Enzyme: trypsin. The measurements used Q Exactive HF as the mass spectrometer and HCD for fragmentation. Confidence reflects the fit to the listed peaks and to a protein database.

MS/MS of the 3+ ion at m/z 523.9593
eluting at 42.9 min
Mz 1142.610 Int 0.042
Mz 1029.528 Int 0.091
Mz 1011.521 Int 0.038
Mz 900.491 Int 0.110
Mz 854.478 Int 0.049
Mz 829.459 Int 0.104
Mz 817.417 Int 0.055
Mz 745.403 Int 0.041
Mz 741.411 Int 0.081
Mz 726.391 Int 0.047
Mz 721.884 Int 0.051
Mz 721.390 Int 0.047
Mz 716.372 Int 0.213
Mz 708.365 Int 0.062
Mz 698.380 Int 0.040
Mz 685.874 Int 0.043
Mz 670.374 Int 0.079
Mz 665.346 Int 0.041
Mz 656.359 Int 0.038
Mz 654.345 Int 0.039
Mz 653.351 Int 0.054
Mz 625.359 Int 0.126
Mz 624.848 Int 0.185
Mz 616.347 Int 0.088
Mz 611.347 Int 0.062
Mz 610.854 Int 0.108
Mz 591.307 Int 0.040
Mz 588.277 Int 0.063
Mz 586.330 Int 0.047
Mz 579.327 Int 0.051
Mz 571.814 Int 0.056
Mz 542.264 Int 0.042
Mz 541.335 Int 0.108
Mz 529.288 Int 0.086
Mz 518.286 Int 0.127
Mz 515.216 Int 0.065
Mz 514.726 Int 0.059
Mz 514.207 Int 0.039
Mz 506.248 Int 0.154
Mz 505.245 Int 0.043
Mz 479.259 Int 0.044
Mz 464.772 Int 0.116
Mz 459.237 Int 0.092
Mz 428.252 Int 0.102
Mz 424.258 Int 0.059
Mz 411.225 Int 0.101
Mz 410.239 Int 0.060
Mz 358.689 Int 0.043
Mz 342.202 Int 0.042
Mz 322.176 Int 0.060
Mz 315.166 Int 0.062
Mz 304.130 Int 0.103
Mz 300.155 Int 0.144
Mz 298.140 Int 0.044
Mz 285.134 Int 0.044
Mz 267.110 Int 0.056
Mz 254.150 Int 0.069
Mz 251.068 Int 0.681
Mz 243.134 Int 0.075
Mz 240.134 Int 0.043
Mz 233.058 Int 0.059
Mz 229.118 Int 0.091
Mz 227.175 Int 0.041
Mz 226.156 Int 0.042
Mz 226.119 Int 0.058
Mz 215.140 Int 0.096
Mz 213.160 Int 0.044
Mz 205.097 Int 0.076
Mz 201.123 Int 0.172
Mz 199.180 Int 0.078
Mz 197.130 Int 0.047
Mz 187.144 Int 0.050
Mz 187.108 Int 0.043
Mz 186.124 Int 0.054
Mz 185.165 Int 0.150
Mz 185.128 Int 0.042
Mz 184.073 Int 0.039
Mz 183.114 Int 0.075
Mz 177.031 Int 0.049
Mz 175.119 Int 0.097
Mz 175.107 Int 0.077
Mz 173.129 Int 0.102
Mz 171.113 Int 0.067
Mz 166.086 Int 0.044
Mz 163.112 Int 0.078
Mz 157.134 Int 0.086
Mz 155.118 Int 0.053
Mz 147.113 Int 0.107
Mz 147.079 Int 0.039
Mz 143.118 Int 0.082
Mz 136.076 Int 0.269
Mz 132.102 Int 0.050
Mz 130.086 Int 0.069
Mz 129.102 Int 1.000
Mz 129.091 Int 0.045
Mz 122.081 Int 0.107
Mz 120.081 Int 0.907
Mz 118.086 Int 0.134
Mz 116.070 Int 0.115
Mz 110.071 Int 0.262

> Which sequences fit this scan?
KADLIEAIKEHFGV
Estimated probability: 0.99
Other contenders: none in contention

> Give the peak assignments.
120.081 = imm F | 110.071 = imm H | 716.372 = y6+ | 624.848 = b11++ | 300.155 = int(ADL) | 118.086 = y1+ | 518.286 = precursor-NH3+++ | 900.491 = y8+ | 541.335 = b5+ | 829.459 = y7+ | 428.252 = b4+ | 411.225 = b4-NH3+ | 459.237 = y4+ | 1029.528 = y9+ | 616.347 = b11-NH3++ | 741.411 = b7+ | 670.374 = b6+ | 175.107 = y2+ | 183.114 = b2-NH3+ | 588.277 = y5+ | 315.166 = b3+ | 322.176 = y3+ | 410.239 = b4-H2O+ | 571.814 = y10++ | 653.351 = b6-NH3+ | 721.390 = y13++ | 298.140 = b3-NH3+ | 358.689 = y6++ | 685.874 = y12++ | 342.202 = int(DLI) | 1142.610 = y10+ | 698.380 = b12++ | 1011.521 = y9-H2O+

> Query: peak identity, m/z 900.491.
The ion y8+ accounts for m/z 900.491: the last 8 residues (AIKEHFGV), charge 1+.

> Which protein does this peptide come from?
DNA helicase (pdam_00012066, A0A3M6V1B0, Pocillopora damicornis), residues 570 to 583 (shared; other genes: 1).

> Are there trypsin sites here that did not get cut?
2, C-terminal to K1 and K9.

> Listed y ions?
y1, y2, y3, y4, y5, y6, y7, y8, y9, y10, y12 and y13.